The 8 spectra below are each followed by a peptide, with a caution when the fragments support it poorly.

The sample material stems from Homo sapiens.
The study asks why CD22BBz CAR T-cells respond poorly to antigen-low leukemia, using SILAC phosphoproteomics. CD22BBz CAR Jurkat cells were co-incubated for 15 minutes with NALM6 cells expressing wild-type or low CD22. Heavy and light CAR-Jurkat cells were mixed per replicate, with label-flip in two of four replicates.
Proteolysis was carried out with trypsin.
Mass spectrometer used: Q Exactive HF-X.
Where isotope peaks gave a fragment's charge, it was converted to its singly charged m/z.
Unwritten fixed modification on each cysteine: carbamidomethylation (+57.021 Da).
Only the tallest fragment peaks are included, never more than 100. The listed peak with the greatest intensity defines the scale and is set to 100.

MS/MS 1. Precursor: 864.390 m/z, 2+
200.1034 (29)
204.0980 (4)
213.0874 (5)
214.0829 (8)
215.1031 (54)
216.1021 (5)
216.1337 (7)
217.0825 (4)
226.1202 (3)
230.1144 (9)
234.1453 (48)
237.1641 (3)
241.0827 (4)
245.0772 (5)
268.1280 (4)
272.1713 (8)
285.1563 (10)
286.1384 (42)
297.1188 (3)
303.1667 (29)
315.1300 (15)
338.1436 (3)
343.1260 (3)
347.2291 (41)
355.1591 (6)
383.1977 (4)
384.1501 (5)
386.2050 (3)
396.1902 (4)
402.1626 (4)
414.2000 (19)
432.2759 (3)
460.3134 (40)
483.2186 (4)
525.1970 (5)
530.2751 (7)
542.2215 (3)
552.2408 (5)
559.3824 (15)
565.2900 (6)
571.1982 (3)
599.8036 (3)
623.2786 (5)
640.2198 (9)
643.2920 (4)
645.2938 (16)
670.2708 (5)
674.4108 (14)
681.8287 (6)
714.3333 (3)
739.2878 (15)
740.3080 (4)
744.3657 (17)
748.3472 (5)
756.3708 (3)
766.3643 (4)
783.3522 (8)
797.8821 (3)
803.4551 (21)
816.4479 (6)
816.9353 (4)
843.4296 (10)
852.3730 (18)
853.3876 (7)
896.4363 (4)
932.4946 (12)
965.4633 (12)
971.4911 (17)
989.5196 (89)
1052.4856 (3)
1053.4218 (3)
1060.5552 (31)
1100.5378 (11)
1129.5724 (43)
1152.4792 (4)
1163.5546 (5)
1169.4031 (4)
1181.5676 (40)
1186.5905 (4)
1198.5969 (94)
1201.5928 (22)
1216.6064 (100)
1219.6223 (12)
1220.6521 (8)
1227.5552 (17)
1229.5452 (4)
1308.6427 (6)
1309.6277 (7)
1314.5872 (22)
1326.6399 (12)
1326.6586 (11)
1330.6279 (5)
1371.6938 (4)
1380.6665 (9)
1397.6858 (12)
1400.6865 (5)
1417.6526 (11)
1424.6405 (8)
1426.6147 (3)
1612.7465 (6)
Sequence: VDAQSS[+79.9663]AGEEDVLLSK
Certainty: 0.99
Modified residues: phosphorylation on S6 | Elemental formula: C68H115N18O32P | Share of listed intensity explained: 53% | Protein: Ubiquitin carboxyl-terminal hydrolase 32 (USP32, Q8NFA0) | Location: 1345-1360 | Organism: Homo sapiens
Matched peaks:
  1216.6064 y12-H3PO4+
  989.5196 y9+
  215.1031 b2+
  234.1453 y2+
  1129.5724 y11-H3PO4+
  286.1384 b3+
  347.2291 y3+
  460.3134 y4+
  1060.5552 y10+
  200.1034 internal AQ
  1314.5872 y12+
  803.4551 y7+
  414.2000 b4+
  1227.5552 y11+
  315.1300 internal DAQ
  559.3824 y5+
  674.4108 y6+
  932.4946 y8+
  1424.6405 y13-H2O+
  216.1337 y2-H2O+
  565.2900 y11-H3PO4++
  245.0772 internal ED
  268.1280 b3-H2O+
  483.2186 b5-H2O+
  217.0825 internal ED-CO
  402.1626 internal DAQS
  396.1902 b4-H2O+
  1169.4031 b11+
  386.2050 a4+

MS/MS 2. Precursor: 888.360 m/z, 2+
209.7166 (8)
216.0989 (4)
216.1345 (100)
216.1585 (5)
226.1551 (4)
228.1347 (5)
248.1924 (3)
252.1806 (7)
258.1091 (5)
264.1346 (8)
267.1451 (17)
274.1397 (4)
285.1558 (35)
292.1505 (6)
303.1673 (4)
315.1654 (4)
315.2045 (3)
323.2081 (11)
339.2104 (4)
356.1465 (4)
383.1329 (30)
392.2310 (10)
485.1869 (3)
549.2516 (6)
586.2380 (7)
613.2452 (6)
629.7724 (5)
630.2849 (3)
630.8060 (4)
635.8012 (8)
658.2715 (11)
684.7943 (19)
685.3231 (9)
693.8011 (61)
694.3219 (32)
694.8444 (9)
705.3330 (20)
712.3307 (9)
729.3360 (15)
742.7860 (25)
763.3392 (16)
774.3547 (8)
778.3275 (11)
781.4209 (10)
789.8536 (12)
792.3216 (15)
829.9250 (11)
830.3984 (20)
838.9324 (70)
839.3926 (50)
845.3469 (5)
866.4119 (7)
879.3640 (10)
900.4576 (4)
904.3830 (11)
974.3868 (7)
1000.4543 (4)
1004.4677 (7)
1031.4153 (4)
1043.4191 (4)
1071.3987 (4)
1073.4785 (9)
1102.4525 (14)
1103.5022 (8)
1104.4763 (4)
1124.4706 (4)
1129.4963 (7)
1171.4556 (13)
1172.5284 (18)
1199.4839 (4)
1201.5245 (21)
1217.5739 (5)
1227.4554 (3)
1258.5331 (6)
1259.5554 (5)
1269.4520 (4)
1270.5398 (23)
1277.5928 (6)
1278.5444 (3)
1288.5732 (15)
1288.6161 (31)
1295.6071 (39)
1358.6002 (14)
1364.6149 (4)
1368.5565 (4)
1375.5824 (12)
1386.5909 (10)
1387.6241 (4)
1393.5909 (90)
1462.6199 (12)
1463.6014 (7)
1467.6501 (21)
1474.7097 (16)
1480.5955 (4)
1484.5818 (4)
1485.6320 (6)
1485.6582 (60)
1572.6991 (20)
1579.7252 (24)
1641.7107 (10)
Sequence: SKS[+79.9663]PPKS[+79.9663]PEEEGAVSS
Certainty: 0.95
Other candidates: S[+79.9663]KSPPKS[+79.9663]PEEEGAVSS (prob. 0.05)
The peaks do not settle the modification site.
Modified residues: phosphorylation on S3 and phosphorylation on S7 | Elemental formula: C67H112N18O34P2 | Share of listed intensity explained: 47% | Protein: Serine/arginine-rich splicing factor 2 (SRSF2, Q01130) | Location: 206-221 | Organism: Homo sapiens
Matched peaks (top candidate):
  216.1345 b2+
  1393.5909 y13+
  693.8011 b13-H3PO4++
  1485.6582 b14-H3PO4+
  1295.6071 y13-H3PO4+
  285.1558 b3-H3PO4+
  383.1329 b3+
  742.7860 b13++
  1572.6991 b15-H3PO4+
  705.3330 b6+
  792.3216 b14++
  1375.5824 y13-H2O+
  1462.6199 y14-H3PO4+
  323.2081 internal PPK
  904.3830 y9+
  879.3640 precursor-H2O++
  1386.5909 b13-H3PO4+
  774.3547 b7-H3PO4+
  1129.4963 b10-H3PO4+
  1258.5331 b11-H3PO4+
  292.1505 y3+
  549.2516 y6+
  613.2452 internal PEEEGA
  258.1091 internal EGA
  228.1347 internal GAV
  629.7724 b11-H3PO4++
  356.1465 internal PEE
  1000.4543 b9-H3PO4+
  315.1654 internal GAVS
  1199.4839 y11+
  1484.5818 b13+
  226.1551 internal PK
  274.1397 y3-H2O+
  1071.3987 y10+
  1227.4554 b10+
  485.1869 internal PEEE

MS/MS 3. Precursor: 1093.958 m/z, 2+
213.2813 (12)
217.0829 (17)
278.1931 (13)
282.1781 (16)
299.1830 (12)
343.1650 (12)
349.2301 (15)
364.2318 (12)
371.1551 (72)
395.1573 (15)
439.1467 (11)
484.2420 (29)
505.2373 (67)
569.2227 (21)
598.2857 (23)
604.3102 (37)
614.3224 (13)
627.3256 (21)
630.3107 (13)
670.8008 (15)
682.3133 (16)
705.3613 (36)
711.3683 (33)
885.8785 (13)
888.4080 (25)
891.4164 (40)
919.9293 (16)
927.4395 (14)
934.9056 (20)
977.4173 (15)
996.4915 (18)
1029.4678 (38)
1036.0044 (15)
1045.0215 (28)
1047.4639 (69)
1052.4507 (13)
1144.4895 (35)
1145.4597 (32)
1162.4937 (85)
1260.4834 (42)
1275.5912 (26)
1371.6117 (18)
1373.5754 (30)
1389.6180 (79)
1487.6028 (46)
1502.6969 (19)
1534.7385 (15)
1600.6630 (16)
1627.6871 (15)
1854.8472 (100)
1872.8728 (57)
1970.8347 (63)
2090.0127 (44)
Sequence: SEPSGEINIDSS[+79.9663]GETVGSGER
Certainty: 0.75
Other candidates: SEPSGEINIDS[+79.9663]SGETVGSGER (prob. 0.20)
The peaks do not settle the modification site.
Protein: Condensin-2 complex subunit D3 (NCAPD3, P42695) | Location: 520-540 | Organism: Homo sapiens
Matched peaks (top candidate):
  1162.4937 y12-H3PO4+
  1389.6180 y14-H3PO4+
  371.1551 internal EPSG
  1047.4639 y11-H3PO4+
  505.2373 y5+
  1970.8347 y19+
  1872.8728 y19-H3PO4+
  1487.6028 y14+
  1260.4834 y12+
  891.4164 y9+
  604.3102 y6+
  705.3613 y7+
  1145.4597 y11+
  1373.5754 y13+
  484.2420 internal PSGEI
  1275.5912 y13-H3PO4+
  888.4080 y18-H3PO4++
  598.2857 internal PSGEIN
  569.2227 b6-H2O+
  1502.6969 y15-H3PO4+
  217.0829 b2+
  1600.6630 y15+
  682.3133 b7-H2O+
  977.4173 y19-NH3++
  927.4395 b9+
  343.1650 internal NID

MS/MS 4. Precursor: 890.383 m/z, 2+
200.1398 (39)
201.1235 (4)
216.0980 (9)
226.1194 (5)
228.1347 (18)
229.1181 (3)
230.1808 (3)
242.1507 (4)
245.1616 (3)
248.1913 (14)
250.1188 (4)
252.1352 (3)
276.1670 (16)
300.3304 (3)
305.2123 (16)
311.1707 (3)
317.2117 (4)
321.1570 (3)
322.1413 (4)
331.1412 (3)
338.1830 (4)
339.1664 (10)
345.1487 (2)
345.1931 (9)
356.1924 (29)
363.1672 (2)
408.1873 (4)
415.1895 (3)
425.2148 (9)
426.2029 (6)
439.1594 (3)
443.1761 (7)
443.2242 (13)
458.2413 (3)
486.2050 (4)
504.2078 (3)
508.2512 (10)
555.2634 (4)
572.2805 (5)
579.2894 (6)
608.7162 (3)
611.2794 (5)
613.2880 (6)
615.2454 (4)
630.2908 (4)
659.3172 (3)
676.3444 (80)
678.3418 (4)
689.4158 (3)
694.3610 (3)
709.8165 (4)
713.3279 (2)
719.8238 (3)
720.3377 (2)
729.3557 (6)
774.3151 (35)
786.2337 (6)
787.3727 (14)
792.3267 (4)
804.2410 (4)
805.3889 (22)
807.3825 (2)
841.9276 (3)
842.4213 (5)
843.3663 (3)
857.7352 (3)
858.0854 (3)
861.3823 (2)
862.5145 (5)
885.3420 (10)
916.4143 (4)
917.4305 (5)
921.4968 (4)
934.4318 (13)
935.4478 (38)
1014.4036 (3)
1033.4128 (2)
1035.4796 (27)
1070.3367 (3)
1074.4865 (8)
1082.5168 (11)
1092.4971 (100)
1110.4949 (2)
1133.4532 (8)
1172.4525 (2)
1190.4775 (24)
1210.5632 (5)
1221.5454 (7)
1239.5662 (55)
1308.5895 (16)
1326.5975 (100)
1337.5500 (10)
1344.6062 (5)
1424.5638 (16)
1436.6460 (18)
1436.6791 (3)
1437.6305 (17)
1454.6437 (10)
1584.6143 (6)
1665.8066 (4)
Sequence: NLQSFGTEEPAYS[+79.9663]TR
Certainty: 0.95
Modified residues: phosphorylation on S13 | Elemental formula: C73H111N20O30P | Share of listed intensity explained: 66% | Protein: Histone acetyltransferase KAT7 (KAT7, O95251) | Location: 61-75 | Organism: Homo sapiens
Matched peaks:
  1326.5975 y12-H3PO4+
  1092.4971 y10-H3PO4+
  676.3444 y6-H3PO4+
  1239.5662 y11-H3PO4+
  200.1398 a2+
  774.3151 y6+
  356.1924 b3+
  1035.4796 y9-H3PO4+
  1190.4775 y10+
  805.3889 y7-H3PO4+
  228.1347 b2+
  276.1670 y2+
  1424.5638 y12+
  934.4318 y8-H3PO4+
  443.2242 b4+
  1337.5500 y11+
  1454.6437 y13-H3PO4+
  508.2512 y4-H3PO4+
  339.1664 b3-NH3+
  885.3420 y7-H2O+
  425.2148 b4-H2O+
  216.0980 internal QS
  345.1931 y3-H3PO4+
  1133.4532 y9+
  443.1761 y7-H2O++
  579.2894 y5-H3PO4+
  426.2029 b4-NH3+
  572.2805 b5-H2O+
  242.1507 internal LQ
  630.2908 b6-NH3+
  338.1830 b3-H2O+
  1014.4036 y8-H2O+
  1172.4525 y10-H2O+
  363.1672 internal QSF

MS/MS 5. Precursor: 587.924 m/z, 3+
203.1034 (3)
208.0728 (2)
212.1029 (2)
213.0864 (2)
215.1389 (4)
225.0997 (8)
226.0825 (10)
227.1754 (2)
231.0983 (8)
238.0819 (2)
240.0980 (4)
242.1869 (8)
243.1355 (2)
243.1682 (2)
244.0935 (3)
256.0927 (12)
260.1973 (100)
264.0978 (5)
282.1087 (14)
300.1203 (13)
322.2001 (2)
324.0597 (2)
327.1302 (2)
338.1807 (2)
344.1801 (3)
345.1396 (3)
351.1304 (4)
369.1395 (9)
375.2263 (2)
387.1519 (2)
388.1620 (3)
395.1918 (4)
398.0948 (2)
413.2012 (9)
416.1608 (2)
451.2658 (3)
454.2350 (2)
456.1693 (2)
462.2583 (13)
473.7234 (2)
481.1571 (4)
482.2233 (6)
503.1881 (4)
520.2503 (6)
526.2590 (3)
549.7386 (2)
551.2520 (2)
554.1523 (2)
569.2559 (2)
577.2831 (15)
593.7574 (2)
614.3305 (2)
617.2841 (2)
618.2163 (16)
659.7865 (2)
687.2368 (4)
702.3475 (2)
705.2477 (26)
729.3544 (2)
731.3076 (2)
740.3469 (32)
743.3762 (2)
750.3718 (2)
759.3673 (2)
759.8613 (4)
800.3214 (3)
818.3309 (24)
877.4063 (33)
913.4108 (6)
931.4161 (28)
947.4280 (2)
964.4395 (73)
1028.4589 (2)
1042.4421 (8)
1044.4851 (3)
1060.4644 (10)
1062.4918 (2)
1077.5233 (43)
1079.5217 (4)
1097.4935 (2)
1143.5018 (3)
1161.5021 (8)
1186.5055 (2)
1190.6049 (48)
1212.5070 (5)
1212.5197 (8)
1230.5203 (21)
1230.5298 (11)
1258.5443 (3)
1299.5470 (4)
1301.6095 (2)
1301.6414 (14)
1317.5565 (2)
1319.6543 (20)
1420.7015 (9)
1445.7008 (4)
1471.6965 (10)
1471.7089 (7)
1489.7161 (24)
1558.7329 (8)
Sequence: S[+79.9663]SSTELLSHYDSDIK
Certainty: 0.40
Other candidates: SS[+79.9663]STELLSHYDSDIK (prob. 0.35); SSS[+79.9663]TELLSHYDSDIK (prob. 0.25)
The peaks do not settle the modification site.
Protein: Rho GTPase-activating protein 15 (ARHGAP15, Q53QZ3) | Location: 210-224 | Organism: Homo sapiens
Matched peaks (top candidate):
  260.1973 y2+
  964.4395 y8+
  1190.6049 y10+
  1077.5233 y9+
  877.4063 y7+
  740.3469 y6+
  1489.7161 y13-H2O+
  1319.6543 y11+
  577.2831 y5+
  1301.6414 y11-H2O+
  462.2583 y4+
  1420.7015 y12+
  242.1869 y2-H2O+
  231.0983 internal TE
  225.0997 internal SH
  503.1881 internal SHYD
  215.1389 internal EL-CO
  481.1571 internal YDSD
  345.1396 b4-H3PO4+
  344.1801 internal TEL
  244.0935 b3-H3PO4+
  451.2658 internal LLSH
  203.1034 internal TE-CO
  388.1620 internal SHY
  243.1355 internal EL
  416.1608 internal HYD
  375.2263 y3+
  213.0864 internal TE-H2O
  473.7234 y8-H2O++
  243.1682 y2-NH3+
  554.1523 b5-H2O+
  227.1754 internal LL
  324.0597 b3-H2O+
  338.1807 internal LSH

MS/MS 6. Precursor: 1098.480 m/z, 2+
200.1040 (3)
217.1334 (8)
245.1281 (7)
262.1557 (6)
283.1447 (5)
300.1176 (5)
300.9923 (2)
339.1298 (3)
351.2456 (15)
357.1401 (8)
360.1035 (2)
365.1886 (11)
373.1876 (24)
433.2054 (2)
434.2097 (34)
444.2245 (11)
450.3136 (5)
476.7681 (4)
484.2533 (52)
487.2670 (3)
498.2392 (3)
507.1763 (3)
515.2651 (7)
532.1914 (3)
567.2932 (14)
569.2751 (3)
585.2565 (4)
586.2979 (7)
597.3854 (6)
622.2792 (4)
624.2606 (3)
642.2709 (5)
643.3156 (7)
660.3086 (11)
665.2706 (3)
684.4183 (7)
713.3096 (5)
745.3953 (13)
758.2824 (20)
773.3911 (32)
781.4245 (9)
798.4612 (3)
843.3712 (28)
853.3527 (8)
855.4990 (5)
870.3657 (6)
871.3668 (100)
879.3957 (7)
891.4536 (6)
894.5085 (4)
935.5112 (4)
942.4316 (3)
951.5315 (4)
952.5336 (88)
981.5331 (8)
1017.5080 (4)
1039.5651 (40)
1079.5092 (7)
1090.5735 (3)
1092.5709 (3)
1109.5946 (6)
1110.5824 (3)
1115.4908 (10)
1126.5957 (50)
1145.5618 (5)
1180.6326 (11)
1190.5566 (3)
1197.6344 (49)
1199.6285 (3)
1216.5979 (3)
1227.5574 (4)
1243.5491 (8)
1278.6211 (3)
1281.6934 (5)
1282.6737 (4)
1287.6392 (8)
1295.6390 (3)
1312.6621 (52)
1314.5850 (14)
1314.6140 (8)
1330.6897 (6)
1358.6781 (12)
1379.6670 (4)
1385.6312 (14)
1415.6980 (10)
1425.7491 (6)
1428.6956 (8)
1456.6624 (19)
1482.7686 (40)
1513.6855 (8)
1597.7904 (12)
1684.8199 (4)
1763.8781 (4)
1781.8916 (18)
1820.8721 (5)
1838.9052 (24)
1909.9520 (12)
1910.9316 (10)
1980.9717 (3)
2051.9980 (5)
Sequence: YFDDEFTAQSITIT[+79.9663]PPDR
Certainty: 0.90
Modified residues: phosphorylation on T14 | Elemental formula: C95H139N22O36P | Share of listed intensity explained: 13% | Protein: RAC-beta serine/threonine-protein kinase (AKT2, P31751) | Location: 438-455 | Organism: Homo sapiens
Matched peaks:
  484.2533 y4+
  567.2932 y5-H3PO4+
  1180.6326 y11-H3PO4+
  781.4245 y7-H3PO4+
  1513.6855 b13-H2O+
  981.5331 y9-H3PO4+
  1079.5092 y9+
  879.3957 y7+
  1109.5946 y10-H3PO4+
  1281.6934 y12-H3PO4+
  283.1447 a2+
  894.5085 y8-H3PO4+
  1379.6670 y12+
  1278.6211 y11+
  665.2706 y5+
  1190.5566 y10-NH3+

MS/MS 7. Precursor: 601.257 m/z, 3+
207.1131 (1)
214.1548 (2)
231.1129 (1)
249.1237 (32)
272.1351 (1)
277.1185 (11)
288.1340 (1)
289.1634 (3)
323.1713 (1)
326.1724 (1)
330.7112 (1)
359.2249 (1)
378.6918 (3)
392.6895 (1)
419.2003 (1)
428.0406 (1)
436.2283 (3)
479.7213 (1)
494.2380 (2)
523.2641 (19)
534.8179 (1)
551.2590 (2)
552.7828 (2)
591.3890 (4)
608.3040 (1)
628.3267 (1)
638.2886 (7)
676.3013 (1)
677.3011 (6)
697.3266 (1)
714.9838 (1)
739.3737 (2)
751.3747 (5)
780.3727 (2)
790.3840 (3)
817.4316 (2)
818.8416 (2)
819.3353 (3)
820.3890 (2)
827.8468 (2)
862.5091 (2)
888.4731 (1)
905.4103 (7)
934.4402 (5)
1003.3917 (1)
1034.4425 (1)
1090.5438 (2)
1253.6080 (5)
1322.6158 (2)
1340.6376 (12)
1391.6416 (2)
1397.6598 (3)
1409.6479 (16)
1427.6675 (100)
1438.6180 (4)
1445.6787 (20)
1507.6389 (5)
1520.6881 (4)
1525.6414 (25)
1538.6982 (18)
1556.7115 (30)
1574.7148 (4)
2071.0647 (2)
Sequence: FESSYRNS[+79.9663]LDSFGGR
Certainty: 0.95
Modified residues: phosphorylation on S8 | Elemental formula: C74H109N22O29P | Share of listed intensity explained: 69% | Protein: DBIRD complex subunit ZNF326 (ZNF326, Q5BKZ1) | Location: 111-125 | Organism: Homo sapiens
Matched peaks:
  1427.6675 y13-H3PO4+
  249.1237 a2+
  1556.7115 y14-H3PO4+
  1525.6414 y13+
  523.2641 y5+
  1340.6376 y12-H3PO4+
  277.1185 b2+
  638.2886 y6+
  751.3747 y7+
  1507.6389 y13-H2O+
  1253.6080 y11-H3PO4+
  934.4402 y9-H3PO4+
  1438.6180 y12+
  819.3353 y14-NH3++
  289.1634 y3+
  436.2283 y4+
  1090.5438 y10-H3PO4+
  818.8416 y14-H2O++
  820.3890 y8-H3PO4+
  827.8468 y14++
  494.2380 internal SSYR
  676.3013 y11++
  272.1351 y3-NH3+
  419.2003 y4-NH3+

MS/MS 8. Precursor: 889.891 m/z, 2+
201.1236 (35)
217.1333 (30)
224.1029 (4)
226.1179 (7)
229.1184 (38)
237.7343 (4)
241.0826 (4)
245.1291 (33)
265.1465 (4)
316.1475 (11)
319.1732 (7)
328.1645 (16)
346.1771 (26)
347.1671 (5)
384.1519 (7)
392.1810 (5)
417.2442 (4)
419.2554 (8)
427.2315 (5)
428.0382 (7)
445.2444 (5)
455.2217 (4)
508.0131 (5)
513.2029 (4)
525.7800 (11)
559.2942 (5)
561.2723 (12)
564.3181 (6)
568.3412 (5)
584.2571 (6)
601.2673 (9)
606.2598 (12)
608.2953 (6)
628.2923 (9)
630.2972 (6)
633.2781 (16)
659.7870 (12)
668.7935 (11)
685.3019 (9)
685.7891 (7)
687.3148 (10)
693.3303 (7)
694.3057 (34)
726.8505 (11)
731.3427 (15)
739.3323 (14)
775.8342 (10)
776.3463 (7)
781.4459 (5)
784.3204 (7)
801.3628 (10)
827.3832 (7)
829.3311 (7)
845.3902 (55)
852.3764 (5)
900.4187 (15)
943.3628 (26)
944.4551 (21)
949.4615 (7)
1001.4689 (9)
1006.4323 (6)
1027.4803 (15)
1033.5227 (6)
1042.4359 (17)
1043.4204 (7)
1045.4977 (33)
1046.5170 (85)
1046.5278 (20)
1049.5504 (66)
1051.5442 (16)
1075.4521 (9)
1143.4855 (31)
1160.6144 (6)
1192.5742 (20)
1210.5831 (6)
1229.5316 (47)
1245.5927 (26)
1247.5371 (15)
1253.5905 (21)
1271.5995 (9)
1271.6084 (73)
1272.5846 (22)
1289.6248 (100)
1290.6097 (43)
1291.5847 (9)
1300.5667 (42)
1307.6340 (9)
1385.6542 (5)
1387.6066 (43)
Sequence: DLYPFTVNTS[+79.9663]NQGSR
Certainty: 0.90
Other candidates: DLYPFTVNT[+79.9663]SNQGSR (prob. 0.05)
The peaks do not settle the modification site.
Modified residues: phosphorylation on S10 | Elemental formula: C73H112N21O29P | Share of listed intensity explained: 41% | Protein: Dedicator of cytokinesis protein 10 (DOCK10, Q96BY6) | Location: 1223-1237 | Organism: Homo sapiens
Matched peaks (top candidate):
  1289.6248 y12-H3PO4+
  845.3902 y8-H3PO4+
  1387.6066 y12+
  229.1184 b2+
  201.1236 a2+
  694.3057 y12++
  1045.4977 y10-H3PO4+
  245.1291 y2-NH3+
  1143.4855 y10+
  943.3628 y8+
  346.1771 internal PFT
  944.4551 y9-H3PO4+
  1192.5742 y11-H3PO4+
  1042.4359 y9+
  328.1645 internal PFT-H2O
  731.3427 y7-H3PO4+
  561.2723 y5+
  726.8505 y13-H3PO4++
  775.8342 y13++
  685.3019 y12-H2O++
  829.3311 y7+
  685.7891 y12-NH3++
  319.1732 y3+
  630.2972 y6-H3PO4+
  445.2444 internal PFTV
  392.1810 b3+
  513.2029 y9-NH3++